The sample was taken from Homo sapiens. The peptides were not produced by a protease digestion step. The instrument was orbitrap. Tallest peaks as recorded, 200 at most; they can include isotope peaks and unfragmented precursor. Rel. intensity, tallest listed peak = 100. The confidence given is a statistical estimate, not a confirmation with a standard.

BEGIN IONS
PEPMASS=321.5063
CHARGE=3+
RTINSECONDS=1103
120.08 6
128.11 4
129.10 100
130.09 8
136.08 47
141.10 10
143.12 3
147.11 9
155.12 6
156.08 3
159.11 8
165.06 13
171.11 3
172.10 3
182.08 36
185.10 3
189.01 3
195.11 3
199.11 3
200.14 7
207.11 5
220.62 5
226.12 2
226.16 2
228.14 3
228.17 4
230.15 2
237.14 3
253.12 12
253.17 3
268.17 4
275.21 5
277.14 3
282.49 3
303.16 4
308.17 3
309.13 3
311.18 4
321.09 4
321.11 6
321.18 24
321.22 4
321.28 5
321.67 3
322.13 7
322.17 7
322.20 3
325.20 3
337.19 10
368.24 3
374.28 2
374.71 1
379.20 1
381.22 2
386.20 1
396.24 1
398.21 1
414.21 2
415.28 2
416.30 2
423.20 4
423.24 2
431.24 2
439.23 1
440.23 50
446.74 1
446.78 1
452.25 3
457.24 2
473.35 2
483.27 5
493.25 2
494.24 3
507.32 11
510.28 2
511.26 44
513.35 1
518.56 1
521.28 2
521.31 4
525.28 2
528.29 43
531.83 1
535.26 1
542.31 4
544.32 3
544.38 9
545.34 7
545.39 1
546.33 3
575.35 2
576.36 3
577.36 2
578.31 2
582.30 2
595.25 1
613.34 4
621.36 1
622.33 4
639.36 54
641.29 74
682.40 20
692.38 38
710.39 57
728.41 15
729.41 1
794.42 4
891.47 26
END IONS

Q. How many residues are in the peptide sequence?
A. The peptide has 9 residues.

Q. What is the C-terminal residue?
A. Y, that is, tyrosine.

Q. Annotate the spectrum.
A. y1 +Y 182.08, y2 +A 253.12, y3 +K 381.22, y4 +A 452.25, y7 +RAD 794.42, y8 +P 891.47, b3 +APR 325.20, b4 +A 396.24, b5 +D 511.26, b6 +A 582.30, b7 +K 710.39, b3-NH3 308.17, b5-H2O 493.25, b5-NH3 494.24, b7-H2O 692.38, a2 141.10, a4 368.24, a5 483.27, a7 682.40, internal-ADAK 386.20, internal-RADA 414.21, internal-PRAD 440.23, internal-PRADAK 639.36, immonium Y 136.08

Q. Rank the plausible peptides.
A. APRADAKAY (prob. 0.99)

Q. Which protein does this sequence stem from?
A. Plectin (PLEC, Q15149), residues 3310 to 3318.